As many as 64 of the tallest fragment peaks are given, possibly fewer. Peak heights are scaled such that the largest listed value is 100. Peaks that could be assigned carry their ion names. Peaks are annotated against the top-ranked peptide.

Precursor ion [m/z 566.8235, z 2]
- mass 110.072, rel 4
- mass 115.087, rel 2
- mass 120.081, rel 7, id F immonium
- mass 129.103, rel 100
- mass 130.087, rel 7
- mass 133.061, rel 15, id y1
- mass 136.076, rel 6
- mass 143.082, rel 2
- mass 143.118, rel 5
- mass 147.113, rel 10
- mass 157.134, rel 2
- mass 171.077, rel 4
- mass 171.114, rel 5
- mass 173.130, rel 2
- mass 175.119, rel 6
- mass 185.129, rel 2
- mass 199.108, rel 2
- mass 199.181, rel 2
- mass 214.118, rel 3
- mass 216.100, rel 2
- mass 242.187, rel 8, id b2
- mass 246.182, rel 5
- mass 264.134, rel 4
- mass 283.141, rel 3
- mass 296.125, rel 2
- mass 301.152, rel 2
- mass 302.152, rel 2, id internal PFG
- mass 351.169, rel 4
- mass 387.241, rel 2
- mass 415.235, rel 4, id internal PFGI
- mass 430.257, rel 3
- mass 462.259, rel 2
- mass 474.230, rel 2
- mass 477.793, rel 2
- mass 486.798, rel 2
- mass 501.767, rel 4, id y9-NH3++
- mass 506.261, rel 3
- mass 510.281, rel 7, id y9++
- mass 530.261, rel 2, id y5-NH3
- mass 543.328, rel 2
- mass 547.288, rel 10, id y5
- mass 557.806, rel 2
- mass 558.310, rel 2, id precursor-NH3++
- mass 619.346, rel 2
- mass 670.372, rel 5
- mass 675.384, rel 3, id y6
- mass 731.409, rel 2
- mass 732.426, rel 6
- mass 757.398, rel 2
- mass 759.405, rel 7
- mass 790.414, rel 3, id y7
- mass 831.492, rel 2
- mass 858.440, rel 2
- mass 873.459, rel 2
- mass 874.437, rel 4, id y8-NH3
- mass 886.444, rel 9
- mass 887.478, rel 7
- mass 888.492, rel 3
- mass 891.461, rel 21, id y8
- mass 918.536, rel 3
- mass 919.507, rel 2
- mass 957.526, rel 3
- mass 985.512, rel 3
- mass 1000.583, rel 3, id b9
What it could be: {"IKTDKPFGIN": "99%"}
Calculated mass: 1131.6288 Da; Precursor error: +3.2 ppm; Bond coverage: 6 of 9; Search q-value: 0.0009; Measured neutral mass: 1131.632 Da

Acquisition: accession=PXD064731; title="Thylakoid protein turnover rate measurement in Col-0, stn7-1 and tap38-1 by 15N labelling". Organism of origin: Arabidopsis thaliana. The study asks how state transitions affect thylakoid protein turnover in Arabidopsis. In vivo 15N labelling was used to measure turnover rates in wild type Col-0 and in stn7-1 and tap38-1 knockout mutants, which are locked in State I and State II respectively. Only two wild-type runs, at labelling time points T0 and T1, are present here. Digestion: trypsin. Note that the data were acquired on Orbitrap Exploris 240 with HCD fragmentation.